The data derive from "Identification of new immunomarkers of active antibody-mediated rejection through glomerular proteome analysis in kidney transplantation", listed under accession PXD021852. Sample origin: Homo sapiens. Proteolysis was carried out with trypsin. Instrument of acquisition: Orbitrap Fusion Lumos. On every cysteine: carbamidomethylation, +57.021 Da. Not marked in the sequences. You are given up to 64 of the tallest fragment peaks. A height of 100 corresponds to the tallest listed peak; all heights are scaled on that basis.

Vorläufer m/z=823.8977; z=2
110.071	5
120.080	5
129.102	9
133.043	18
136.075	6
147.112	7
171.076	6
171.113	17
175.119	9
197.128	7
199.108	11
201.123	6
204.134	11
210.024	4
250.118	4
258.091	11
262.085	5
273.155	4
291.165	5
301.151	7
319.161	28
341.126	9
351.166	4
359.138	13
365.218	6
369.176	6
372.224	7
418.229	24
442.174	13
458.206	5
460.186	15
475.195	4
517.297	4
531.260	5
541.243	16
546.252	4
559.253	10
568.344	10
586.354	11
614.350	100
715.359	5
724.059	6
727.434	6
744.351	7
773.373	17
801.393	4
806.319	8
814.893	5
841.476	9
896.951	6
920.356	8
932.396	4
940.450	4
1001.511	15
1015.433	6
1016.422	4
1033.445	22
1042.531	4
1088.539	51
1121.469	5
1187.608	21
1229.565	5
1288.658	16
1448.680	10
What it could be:
* TPCTVSCNIPVVS[Formyl]GK: 90%
PTMs: formylation on S13
Elemental formula: C68H115N19O24S2
Error: +0.3 ppm
Explained intensity: 80%
Source protein: Fibrinogen beta chain (FGB, P02675)
Position in protein: 225-239
Protein's organism: Homo sapiens
Interpreted peaks: 147.112 y1; 204.134 y2; 319.161 y3; 418.229 y4; 517.297 y5; 614.350 y6; 727.434 y7; 841.476 y8; 1001.511 y9; 1088.539 y10; 1187.608 y11; 1288.658 y12; 1448.680 y13; 773.373 y14^2; 199.108 b2; 359.138 b3; 460.186 b4; 559.253 b5; 806.319 b7; 920.356 b8; 1033.445 b9; 1229.565 b11; 129.102 y1-H2O; 301.151 y3-H2O; 341.126 b3-H2O; 442.174 b4-H2O; 541.243 b5-H2O; 1015.433 b9-H2O; 1016.422 b9-NH3; 171.113 a2; 531.260 a5; 814.893 precursor-H2O^2; 197.128 int. PV; 201.123 int. TV; 258.091 int. PC; 262.085 int. CT; 458.206 int. PCTV; 475.195 int. SCNI; 133.043 immonium C(cam)